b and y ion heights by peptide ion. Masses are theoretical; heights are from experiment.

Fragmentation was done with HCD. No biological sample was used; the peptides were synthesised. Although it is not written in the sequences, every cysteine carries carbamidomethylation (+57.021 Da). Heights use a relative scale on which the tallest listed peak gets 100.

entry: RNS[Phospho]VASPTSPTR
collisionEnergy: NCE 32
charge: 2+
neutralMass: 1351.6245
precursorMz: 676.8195
mzs: [175.119, 271.151, 373.219, 438.150, 460.251, 608.255, 658.352, 695.287, 745.384, 816.421, 893.388, 915.489, 1082.488, 1178.520]
intensities: [39, 43, 27, 14, 11, 30, 66, 11, 52, 87, 4, 100, 15, 5]
label: ["y1", "b2", "y3", "b3", "y4", "b5", "y6", "b6", "y7", "y8", "b8", "y9", "y10", "b11"]

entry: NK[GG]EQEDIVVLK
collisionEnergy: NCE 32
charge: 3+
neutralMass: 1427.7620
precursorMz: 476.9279
mzs: [147.113, 229.670, 243.619, 260.197, 286.213, 307.648, 357.188, 359.265, 429.683, 458.334, 486.231, 571.418, 585.293, 614.289, 657.867, 686.445, 743.332, 815.487, 858.359, 943.546, 971.443, 1070.511, 1072.589]
intensities: [54, 3, 4, 80, 2, 1, 44, 69, 2, 100, 28, 36, 2, 16, 4, 50, 5, 22, 25, 4, 6, 2, 3]
label: ["y1", "y4^2+", "b3^2+", "y2", "y5^2+", "b4^2+", "b2", "y3", "b6^2+", "y4", "b3", "y5", "b9^2+", "b4", "y10^2+", "y6", "b5", "y7", "b6", "y8", "b7", "b8", "y9"]

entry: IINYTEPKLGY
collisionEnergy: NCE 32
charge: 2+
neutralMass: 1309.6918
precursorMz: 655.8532
mzs: [182.081, 227.175, 239.103, 341.218, 352.187, 480.282, 504.282, 577.334, 706.377, 734.372, 807.425, 959.520, 970.488, 1084.531, 1197.615]
intensities: [7, 30, 5, 27, 3, 9, 2, 100, 9, 1, 22, 1, 12, 24, 2]
label: ["y1", "b2", "y2", "b3", "y3", "y4", "b4", "y5", "y6", "b6", "y7", "b8", "y8", "y9", "y10"]

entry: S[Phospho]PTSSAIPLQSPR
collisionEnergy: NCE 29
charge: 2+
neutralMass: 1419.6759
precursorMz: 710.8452
mzs: [175.119, 265.058, 272.172, 359.204, 366.106, 453.138, 487.262, 600.346, 611.207, 697.399, 724.291, 810.483, 881.520, 934.428, 968.552, 1055.584, 1156.632]
intensities: [2, 6, 5, 6, 4, 2, 2, 2, 2, 100, 2, 15, 12, 2, 19, 22, 2]
label: ["y1", "b2", "y2", "y3", "b3", "b4", "y4", "y5", "b6", "y6", "b7", "y7", "y8", "b9", "y9", "y10", "y11"]